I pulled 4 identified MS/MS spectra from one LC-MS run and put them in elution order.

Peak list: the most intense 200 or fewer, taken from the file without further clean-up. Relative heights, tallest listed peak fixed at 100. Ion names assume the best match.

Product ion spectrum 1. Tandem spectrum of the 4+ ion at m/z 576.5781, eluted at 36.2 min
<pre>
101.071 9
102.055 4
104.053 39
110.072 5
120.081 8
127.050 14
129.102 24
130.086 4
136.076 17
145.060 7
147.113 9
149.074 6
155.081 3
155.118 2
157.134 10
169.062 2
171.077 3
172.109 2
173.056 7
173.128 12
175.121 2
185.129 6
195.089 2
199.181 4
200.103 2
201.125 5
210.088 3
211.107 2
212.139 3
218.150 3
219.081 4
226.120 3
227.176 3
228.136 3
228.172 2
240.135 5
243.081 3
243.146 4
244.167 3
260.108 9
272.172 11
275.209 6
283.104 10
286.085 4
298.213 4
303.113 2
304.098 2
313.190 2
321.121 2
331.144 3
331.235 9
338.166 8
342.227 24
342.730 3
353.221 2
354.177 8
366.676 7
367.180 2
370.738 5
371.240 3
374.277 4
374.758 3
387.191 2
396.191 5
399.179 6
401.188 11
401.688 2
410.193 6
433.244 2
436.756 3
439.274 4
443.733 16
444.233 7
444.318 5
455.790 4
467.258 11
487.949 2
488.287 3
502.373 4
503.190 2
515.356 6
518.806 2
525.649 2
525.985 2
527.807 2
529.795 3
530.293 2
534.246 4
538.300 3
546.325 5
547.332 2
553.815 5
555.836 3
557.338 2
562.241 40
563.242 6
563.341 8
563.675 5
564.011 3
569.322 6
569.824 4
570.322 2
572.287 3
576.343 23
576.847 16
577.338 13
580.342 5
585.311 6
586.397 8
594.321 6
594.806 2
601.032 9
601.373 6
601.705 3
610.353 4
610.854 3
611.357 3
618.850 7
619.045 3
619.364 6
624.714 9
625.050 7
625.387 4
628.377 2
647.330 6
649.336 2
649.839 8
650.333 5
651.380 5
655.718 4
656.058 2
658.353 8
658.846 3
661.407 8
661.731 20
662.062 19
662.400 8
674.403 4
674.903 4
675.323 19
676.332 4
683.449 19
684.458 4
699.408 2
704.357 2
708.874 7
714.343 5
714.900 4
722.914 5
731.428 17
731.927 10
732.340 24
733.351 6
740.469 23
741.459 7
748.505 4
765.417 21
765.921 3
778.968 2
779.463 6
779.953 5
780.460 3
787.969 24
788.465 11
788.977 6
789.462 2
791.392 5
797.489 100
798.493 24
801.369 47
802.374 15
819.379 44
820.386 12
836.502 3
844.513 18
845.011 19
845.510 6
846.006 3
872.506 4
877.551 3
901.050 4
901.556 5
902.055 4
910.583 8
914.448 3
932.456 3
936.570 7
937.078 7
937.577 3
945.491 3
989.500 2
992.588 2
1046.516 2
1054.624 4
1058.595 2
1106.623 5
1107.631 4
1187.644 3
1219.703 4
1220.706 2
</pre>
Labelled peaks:
147.113  y1 +K
275.209  y2 +K
374.277  y3 +V
502.373  y4 +K
748.505  y6 +FV
374.758  y6^2
877.551  y7 +E
439.274  y7^2
992.588  y8 +D
1106.623  y9 +N
553.815  y9^2
1219.703  y10 +I
610.353  y10^2
674.403  y11^2 +K
731.428  y12^2 +N
487.949  y12^3
787.969  y13^2 +L
525.649  y13^3
844.513  y14^2 +L
563.341  y14^3
901.050  y15^2 +L
601.032  y15^3
936.570  y16^2 +A
624.714  y16^3
173.056  b2 +GD
304.098  b3 +M
503.190  b5 +QA
129.102  y1-H2O
130.086  y1-NH3
488.287  y8-NH3^2
722.914  y12-NH3^2
778.968  y13-H2O^2
779.463  y13-NH3^2
286.085  b3-H2O
145.060  a2
298.213  int(ALL)
313.190  int(QAL)
331.144  int(MQA)
101.071  immonium Q
102.055  immonium E
104.053  immonium M
120.081  immonium F
525.985  y13^3 isotope
563.675  y14^3 isotope
564.011  y14^3 2nd isotope
610.854  y10^2 isotope
611.357  y10^2 2nd isotope
625.050  y16^3 isotope
625.387  y16^3 2nd isotope
674.903  y11^2 isotope
731.927  y12^2 isotope
788.465  y13^2 isotope
845.011  y14^2 isotope
845.510  y14^2 2nd isotope
846.006  y14^2 3rd isotope
901.556  y15^2 isotope
902.055  y15^2 2nd isotope
937.078  y16^2 isotope
937.577  y16^2 2nd isotope
1107.631  y9 isotope
1220.706  y10 isotope
Leading candidate: GDMQALLLNKINDEFVKVKK
P(correct): 99%
Protein's organism: Akkermansia muciniphila
Another precursor seems to contribute: HGGFYLGSIGGPAAILAK (3+), giving b2 195.089, y2 218.150, y3 331.235, b4 399.179, y4 444.318, y5 515.356, b5 562.241, b6 675.323, y7 683.449, y8 740.469, y9 797.489, b8 819.379, b9 932.456, y12 1054.624

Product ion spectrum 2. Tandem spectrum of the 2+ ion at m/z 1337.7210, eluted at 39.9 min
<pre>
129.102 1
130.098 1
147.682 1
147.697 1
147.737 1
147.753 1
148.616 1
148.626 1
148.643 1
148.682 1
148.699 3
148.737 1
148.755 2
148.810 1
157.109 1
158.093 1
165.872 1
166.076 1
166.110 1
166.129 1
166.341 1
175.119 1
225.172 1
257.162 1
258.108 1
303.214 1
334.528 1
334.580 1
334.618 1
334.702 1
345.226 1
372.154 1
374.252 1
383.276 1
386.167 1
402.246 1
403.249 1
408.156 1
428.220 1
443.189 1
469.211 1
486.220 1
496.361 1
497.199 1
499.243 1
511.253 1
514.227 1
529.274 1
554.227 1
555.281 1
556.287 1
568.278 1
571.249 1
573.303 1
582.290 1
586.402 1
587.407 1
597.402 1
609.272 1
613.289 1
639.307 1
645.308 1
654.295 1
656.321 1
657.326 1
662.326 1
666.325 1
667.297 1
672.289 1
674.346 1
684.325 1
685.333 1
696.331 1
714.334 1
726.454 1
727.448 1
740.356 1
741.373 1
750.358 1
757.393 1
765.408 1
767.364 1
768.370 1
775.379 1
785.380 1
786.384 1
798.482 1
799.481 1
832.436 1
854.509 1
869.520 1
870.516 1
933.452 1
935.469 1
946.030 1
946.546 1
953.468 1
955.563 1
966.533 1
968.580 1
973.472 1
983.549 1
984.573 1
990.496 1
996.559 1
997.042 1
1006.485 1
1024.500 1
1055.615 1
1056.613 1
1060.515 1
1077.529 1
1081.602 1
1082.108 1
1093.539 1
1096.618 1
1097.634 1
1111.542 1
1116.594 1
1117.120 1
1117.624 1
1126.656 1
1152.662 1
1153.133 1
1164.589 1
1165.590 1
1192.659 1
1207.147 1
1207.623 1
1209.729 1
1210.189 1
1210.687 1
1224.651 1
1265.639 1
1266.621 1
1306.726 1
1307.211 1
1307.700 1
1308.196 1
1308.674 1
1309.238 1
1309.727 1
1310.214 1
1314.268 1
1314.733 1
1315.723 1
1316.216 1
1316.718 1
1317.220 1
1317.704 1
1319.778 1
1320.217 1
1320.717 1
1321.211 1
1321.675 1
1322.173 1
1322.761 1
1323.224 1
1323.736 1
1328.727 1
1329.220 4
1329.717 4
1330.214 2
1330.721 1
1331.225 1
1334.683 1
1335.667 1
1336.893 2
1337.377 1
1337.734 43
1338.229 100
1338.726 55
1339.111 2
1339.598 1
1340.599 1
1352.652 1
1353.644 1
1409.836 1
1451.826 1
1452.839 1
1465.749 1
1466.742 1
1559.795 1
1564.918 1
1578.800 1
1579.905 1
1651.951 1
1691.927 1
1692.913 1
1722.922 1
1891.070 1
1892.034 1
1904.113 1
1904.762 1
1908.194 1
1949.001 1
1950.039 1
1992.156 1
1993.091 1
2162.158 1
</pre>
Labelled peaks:
175.119  y1 +R
345.226  y3 +AV
402.246  y4 +G
662.326  y6 +ME
832.436  y8 +GL
990.496  y10 +GT
1077.529  y11 +S
1164.589  y12 +S
1265.639  y13 +T
1352.652  y14 +S
1465.749  y15 +L
1578.800  y16 +L
1691.927  y17 +I
1949.001  y19 +QE
383.276  b3 +RIL
496.361  b4 +L
597.402  b5 +T
726.454  b6 +E
854.509  b7 +Q
983.549  b8 +E
1096.618  b9 +I
1209.729  b10 +L
1409.836  b12 +LS
157.109  y1-H2O
158.093  y1-NH3
257.162  y2-NH3
645.308  y6-NH3
757.393  y7-H2O
973.472  y10-NH3
1060.515  y11-NH3
966.533  b8-NH3
1579.905  b14-H2O
955.563  a8
1328.727  precursor-H2O^2
1329.220  precursor-NH3^2
1337.734  precursor^2
258.108  int(EGA)
403.249  y4 isotope
1165.590  y12 isotope
1329.717  precursor-NH3^2 isotope
1330.214  precursor-NH3^2 2nd isotope
1330.721  precursor-NH3^2 3rd isotope
1338.229  precursor^2 isotope
1338.726  precursor^2 2nd isotope
1353.644  y14 isotope
1466.742  y15 isotope
Leading candidate: RILLTEQEILLSTSSGTGLMEGAVR
P(correct): 90%
Protein's organism: Akkermansia muciniphila

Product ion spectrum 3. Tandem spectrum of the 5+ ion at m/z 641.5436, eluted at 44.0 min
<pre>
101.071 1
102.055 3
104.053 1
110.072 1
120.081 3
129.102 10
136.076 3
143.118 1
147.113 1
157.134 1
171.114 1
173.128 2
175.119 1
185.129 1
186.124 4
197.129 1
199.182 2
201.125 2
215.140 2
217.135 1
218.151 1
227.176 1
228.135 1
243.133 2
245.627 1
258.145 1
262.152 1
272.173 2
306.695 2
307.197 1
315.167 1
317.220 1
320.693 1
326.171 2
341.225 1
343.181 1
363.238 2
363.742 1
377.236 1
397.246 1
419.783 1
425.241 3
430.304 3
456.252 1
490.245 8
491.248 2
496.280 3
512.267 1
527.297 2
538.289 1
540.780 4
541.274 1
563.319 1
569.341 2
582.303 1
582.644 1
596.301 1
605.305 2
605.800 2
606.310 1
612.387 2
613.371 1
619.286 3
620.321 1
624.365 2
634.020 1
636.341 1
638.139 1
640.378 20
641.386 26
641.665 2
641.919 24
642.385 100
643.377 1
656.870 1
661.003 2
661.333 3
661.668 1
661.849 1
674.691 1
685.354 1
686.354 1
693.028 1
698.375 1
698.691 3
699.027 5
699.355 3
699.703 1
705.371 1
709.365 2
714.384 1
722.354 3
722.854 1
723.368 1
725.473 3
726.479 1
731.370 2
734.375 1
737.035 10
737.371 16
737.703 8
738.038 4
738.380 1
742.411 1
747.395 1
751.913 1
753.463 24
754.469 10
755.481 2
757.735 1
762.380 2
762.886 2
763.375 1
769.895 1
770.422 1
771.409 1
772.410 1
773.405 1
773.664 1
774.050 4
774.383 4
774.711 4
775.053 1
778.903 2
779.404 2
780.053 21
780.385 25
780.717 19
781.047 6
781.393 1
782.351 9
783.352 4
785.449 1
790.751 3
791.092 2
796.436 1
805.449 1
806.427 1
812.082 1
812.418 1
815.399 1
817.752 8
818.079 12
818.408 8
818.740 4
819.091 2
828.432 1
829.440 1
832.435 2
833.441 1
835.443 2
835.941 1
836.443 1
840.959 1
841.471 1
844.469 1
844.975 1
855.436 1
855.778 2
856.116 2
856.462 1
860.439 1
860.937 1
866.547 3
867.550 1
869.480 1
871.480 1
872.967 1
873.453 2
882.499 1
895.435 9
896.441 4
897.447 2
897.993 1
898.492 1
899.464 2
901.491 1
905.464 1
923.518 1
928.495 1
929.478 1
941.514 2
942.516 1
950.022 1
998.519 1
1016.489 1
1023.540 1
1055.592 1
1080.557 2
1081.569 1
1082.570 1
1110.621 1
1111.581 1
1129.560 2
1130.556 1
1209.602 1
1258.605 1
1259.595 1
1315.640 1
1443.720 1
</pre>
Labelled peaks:
175.119  y1 +R
262.152  y2 +S
490.245  y4 +PM
245.627  y4^2
619.286  y5 +E
782.351  y6 +Y
895.435  y7 +L
1023.540  y8 +K
512.267  y8^2
1080.557  y9 +G
540.780  y9^2
1209.602  y10 +E
605.305  y10^2
661.849  y11^2 +L
705.371  y12^2 +S
762.380  y14^2 +GG
661.003  y18^3
698.691  y19^3 +L
737.035  y20^3 +D
780.053  y21^3 +E
817.752  y22^3 +L
855.436  y23^3 +L
185.129  b2 +IA
341.225  b3 +R
456.252  b4 +D
569.341  b5 +L
320.693  b6^2 +A
753.463  b7 +L
377.236  b7^2
866.547  b8 +L
1110.621  b10 +ED
805.449  b14^2
840.959  b15^2 +A
869.480  b16^2 +G
897.993  b17^2 +G
941.514  b18^2 +S
770.422  b22^3
596.301  y10-H2O^2
796.436  b14-H2O^2
157.134  a2
725.473  a7
638.139  precursor-NH3^5
173.128  int(SL-CO)
186.124  int(GK)
199.182  int(LL-CO)
201.125  int(SL)
215.140  int(LE-CO)
227.176  int(LL)
243.133  int(LE)
258.145  int(GSL)
315.167  int(EGK)
102.055  immonium E
104.053  immonium M
136.076  immonium Y
491.248  y4 isotope
661.333  y18^3 isotope
661.668  y18^3 2nd isotope
699.027  y19^3 isotope
726.479  a7 isotope
737.371  y20^3 isotope
737.703  y20^3 2nd isotope
738.038  y20^3 3rd isotope
754.469  b7 isotope
762.886  y14^2 isotope
780.385  y21^3 isotope
780.717  y21^3 2nd isotope
781.047  y21^3 3rd isotope
783.352  y6 isotope
867.550  b8 isotope
896.441  y7 isotope
897.447  y7 2nd isotope
898.492  b17^2 isotope
1081.569  y9 isotope
1082.570  y9 2nd isotope
Leading candidate: IARDLALLEDLERTAGGSLEGKLYEPMSR
P(correct): 99%
Protein's organism: Akkermansia muciniphila

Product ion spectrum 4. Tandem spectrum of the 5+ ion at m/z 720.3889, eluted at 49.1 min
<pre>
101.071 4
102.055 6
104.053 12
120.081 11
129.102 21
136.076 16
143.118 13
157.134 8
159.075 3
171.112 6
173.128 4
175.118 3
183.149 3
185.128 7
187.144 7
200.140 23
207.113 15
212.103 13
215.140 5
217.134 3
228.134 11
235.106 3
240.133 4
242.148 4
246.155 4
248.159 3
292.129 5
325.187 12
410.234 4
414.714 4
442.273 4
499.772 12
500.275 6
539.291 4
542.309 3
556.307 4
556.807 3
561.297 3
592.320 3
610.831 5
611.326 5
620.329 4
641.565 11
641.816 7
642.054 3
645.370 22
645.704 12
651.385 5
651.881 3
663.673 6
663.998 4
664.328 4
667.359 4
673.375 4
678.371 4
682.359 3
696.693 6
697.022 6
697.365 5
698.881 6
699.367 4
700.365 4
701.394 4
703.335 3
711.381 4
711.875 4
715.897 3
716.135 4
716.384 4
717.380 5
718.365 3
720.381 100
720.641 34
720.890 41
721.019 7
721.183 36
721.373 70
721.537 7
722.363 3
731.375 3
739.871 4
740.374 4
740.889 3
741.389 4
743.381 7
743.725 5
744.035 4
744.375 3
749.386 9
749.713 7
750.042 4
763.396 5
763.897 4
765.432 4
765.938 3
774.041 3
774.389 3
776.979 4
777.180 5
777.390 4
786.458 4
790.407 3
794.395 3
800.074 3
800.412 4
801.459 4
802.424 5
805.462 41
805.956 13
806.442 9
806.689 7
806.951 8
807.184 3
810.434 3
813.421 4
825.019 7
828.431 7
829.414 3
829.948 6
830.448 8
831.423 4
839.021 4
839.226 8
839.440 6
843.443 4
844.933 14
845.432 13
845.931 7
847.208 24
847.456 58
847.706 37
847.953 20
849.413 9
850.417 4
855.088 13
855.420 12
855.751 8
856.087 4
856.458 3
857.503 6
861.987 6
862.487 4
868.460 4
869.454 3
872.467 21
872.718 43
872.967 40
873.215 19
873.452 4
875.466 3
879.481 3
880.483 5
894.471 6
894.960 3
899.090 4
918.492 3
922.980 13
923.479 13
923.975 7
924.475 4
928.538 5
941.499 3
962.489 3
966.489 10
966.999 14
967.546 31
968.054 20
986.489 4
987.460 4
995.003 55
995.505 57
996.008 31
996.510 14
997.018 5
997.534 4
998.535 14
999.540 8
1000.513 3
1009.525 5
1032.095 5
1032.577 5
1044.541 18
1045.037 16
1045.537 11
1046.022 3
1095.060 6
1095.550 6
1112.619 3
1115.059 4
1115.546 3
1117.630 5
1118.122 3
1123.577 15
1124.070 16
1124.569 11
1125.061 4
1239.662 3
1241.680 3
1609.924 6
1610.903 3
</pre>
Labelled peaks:
175.118  y1 +R
246.155  y2 +A
698.881  y12^2
763.396  y13^2 +E
844.933  y14^2 +Y
894.471  y15^2 +V
922.980  y16^2 +G
966.489  y17^2 +S
995.003  y18^2 +G
663.673  y18^3
1044.541  y19^2 +V
696.693  y19^3
1095.060  y20^2 +T
1123.577  y21^2 +G
749.386  y21^3
828.431  b7
414.714  b7^2
941.499  b8 +L
998.535  b9 +G
499.772  b9^2
556.307  b10^2 +L
1239.662  b12 +AG
1609.924  b16
805.462  b16^2
986.489  y18-NH3^2
1115.059  y21-NH3^2
682.359  b6-H2O
810.434  b7-H2O
720.381  precursor^5
228.134  int(GLG)
242.148  int(GLA)
101.071  immonium Q
102.055  immonium E
104.053  immonium M
136.076  immonium Y
500.275  b9^2 isotope
556.807  b10^2 isotope
697.022  y19^3 isotope
763.897  y13^2 isotope
845.432  y14^2 isotope
845.931  y14^2 2nd isotope
923.479  y16^2 isotope
923.975  y16^2 2nd isotope
924.475  y16^2 3rd isotope
966.999  y17^2 isotope
995.505  y18^2 isotope
996.008  y18^2 2nd isotope
996.510  y18^2 3rd isotope
999.540  b9 isotope
1045.037  y19^2 isotope
1045.537  y19^2 2nd isotope
1124.070  y21^2 isotope
1124.569  y21^2 2nd isotope
1125.061  y21^2 3rd isotope
Leading candidate: MTEKPIQLGLAGLGTVGSGVYETLCRNHALLEAR
P(correct): 90%
Protein's organism: Akkermansia muciniphila

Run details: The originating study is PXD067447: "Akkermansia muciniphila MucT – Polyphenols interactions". The sample analysed here came from Akkermansia muciniphila ATCC BAA-835. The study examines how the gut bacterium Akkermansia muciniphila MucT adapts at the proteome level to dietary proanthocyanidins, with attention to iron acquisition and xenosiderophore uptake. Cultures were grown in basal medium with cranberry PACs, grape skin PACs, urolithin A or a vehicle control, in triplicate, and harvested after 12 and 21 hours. Experimental condition: strain: MucT (ATCC BAA-835); material: cells; medium: basal medium; treatment: vehicle control; time: 12 h. Digestion was done with trypsin. Instrument and fragmentation method: Orbitrap Exploris 480, HCD.